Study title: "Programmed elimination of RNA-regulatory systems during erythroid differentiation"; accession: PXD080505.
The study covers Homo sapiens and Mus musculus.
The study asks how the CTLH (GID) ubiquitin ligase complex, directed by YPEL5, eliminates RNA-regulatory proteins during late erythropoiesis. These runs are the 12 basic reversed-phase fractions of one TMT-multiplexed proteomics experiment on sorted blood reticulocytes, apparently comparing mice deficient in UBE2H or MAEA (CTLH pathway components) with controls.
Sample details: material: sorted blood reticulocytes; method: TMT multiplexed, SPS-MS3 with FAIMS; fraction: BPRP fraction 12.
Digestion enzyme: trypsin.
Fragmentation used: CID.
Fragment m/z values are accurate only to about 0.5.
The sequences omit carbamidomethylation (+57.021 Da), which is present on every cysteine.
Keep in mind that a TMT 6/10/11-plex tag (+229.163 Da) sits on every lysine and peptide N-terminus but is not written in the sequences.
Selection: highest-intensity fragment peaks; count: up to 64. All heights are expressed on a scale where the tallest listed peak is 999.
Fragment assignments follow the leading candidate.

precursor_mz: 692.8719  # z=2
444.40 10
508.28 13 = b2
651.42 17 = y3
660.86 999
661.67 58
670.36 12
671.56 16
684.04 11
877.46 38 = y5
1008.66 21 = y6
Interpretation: M[Oxidation]MPEFQK
Probability correct: 0.85
Not ruled out: something else - 0.15
Mods: oxidation on M1 | Intensity explained: 7% | Residues the ladder does not order: P3-E4, F5-K7